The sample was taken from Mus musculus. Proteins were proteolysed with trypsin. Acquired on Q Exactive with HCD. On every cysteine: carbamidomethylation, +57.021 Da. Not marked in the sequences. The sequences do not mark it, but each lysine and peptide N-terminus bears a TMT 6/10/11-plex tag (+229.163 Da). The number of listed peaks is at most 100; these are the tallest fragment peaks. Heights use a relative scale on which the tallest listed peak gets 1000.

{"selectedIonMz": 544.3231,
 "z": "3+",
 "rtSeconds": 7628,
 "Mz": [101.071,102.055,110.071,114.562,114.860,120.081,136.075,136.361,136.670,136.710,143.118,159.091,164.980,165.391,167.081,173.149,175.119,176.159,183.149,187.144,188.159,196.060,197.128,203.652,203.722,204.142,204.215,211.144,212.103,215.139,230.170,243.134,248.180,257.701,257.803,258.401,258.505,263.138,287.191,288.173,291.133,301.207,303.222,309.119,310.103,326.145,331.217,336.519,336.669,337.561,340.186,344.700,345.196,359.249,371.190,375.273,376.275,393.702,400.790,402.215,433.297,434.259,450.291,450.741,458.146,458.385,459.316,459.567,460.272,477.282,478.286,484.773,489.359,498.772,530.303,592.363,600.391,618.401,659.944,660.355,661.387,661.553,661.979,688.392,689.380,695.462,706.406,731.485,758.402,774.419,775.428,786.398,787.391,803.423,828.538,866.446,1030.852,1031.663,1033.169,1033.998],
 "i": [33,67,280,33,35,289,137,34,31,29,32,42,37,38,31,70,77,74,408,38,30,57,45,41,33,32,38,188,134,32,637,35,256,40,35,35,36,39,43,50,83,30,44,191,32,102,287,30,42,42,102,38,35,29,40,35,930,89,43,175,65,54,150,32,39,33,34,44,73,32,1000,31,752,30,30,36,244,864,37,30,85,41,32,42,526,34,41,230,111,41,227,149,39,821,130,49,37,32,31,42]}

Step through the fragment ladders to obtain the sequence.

The precursor ion (m/z 544.3231, charge 3+) has a neutral mass of 1629.947 Da.

Series: y; read from: C-terminus; start: water plus a proton (19.018):
y1 376.275: +357.257 = K(+229.16)
y2 489.359: +113.084 = L/I
y3 618.401: +129.042 = E
y4 731.485: +113.084 = L/I
y5 828.538: +97.053 = P
From the last y ion to the intact peptide (MH+): 802.42 = a gap, not read here

b series (read from the N-terminus; start 1.007, a proton):
b1 331.217: +330.210 = T with the terminal +229.16
b2 478.286: +147.069 = F
b4 689.380: +211.094 = a gap that fits N + P (order open)
b5 803.423: +114.043 = N

Result: TF<211.094>NPLELK, incomplete where a mass is shown. I and L are not distinguished.

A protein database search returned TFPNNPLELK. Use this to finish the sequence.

211.094: PN, 211.096 by calculation
Peptide mass: 1629.950 Da (calculated).

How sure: near certain
Marked peaks: 376.275 y1; 489.359 y2; 618.401 y3; 731.485 y4; 828.538 y5; 331.217 b1; 478.286 b2; 689.380 b4; 803.423 b5; 359.249 y1-NH3; 600.391 y3-H2O; 460.272 b2-H2O; 786.398 b5-NH3; 303.222 a1; 450.291 a2; 661.387 a4; 775.428 a5; 183.149 internal-PL-CO; 211.144 internal-PL; 212.103 internal-PN; 215.139 internal-LE-CO; 243.134 internal-LE; 326.145 internal-PNN; 340.186 internal-PLE; 102.055 imm(E); 120.081 imm(F); 230.170 whole tag